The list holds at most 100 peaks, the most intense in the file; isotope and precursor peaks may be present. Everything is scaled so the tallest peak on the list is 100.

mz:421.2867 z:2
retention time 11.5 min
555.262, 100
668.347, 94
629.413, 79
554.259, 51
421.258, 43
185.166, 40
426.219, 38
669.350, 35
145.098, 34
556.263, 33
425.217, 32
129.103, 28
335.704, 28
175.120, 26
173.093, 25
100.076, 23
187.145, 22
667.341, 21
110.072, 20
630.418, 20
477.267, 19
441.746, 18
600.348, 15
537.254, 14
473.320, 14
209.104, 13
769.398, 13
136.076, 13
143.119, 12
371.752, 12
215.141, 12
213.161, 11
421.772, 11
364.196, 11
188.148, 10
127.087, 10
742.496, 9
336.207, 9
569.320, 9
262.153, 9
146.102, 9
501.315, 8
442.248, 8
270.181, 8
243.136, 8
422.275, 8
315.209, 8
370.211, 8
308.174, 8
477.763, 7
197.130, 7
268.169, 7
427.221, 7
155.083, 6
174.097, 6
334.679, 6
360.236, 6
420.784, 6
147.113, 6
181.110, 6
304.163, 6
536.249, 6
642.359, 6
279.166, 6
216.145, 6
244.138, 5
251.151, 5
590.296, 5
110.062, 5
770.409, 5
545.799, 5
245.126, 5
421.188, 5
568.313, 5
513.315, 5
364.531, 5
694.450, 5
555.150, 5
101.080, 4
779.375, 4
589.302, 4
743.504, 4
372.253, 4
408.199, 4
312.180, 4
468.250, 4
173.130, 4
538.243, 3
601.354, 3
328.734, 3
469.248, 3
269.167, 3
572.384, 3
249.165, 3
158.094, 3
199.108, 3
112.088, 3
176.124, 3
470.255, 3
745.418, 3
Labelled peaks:
112.088 → imm. R-NH3
129.103 → y1-H2O
147.113 → y1
185.166 → a2
213.161 → b2
270.181 → b3
315.209 → y6^2
360.236 → y3
371.752 → y7^2
372.253 → y7^2 iso1
473.320 → y4
572.384 → y5
629.413 → y6
630.418 → y6 iso1
742.496 → y7
743.504 → y7 iso1
Possible identities:
1) VIGVIGRK 99%
Molecular formula: C38H72N12O9; Matched intensity: 19%; Cleavages seen: 6 of 7; Protein match: ATP/GTP-binding site motif A (P-loop):Molybdopterin-guanine dinucleotide biosynthesis protein (mobB, Q6LXB1); Species: Methanococcus maripaludis

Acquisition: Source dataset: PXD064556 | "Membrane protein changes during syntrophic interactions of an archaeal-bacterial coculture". Species listed for the study: Nitratidesulfovibrio vulgaris str. Hildenborough and Methanococcus maripaludis S2. Experimental condition: material: whole cells; medium: CCMA medium, anaerobic, 37 °C; time: stationary phase. Proteolysis was carried out with trypsin. Acquisition: HCD on Orbitrap Exploris 480.